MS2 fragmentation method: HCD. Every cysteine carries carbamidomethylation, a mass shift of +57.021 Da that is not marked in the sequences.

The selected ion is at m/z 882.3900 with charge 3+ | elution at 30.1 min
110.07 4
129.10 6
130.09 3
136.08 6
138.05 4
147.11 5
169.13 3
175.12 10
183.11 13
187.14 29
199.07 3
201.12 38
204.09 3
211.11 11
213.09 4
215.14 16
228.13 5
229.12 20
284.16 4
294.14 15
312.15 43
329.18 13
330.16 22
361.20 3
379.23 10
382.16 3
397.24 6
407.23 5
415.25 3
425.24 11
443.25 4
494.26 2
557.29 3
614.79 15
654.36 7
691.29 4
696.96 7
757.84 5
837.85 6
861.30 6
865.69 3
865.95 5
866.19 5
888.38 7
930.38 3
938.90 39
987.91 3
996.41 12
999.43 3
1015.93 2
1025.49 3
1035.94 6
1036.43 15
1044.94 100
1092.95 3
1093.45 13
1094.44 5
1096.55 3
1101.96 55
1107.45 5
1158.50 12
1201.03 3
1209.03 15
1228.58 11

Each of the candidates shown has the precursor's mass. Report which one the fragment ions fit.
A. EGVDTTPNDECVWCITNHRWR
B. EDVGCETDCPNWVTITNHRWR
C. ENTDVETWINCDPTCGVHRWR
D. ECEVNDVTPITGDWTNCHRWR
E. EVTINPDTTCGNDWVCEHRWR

E.

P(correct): 0.99
Peak identities:
- 1044.94: y16^2+
- 1101.96: y17^2+
- 312.15: b3-18
- 938.90: y14^2+
- 201.12: a2
- 187.14: int TI-28
- 330.16: b3
- 229.12: b2
- 215.14: int TI
- 1209.03: y19^2+
- 614.79: y8^2+
- 1036.43: y16-17^2+
- 1093.45: y17-17^2+
- 329.18: int TIN
- 1158.50: y18^2+
- 996.41: y15^2+
- 1228.58: y8
- 425.24: b4-18
- 211.11: b2-18
- 175.12: y1
- 888.38: y13^2+
- 1035.94: y16-18^2+
- 837.85: y12^2+
- 757.84: y11^2+
- 228.13: int IN
- 110.07: immonium H
- 443.25: b4
- 213.09: int PD
- 930.38: y14-17^2+
- 415.25: a4
- 987.91: y15-17^2+
- 1092.95: y17-18^2+
- 557.29: b5
- 361.20: y2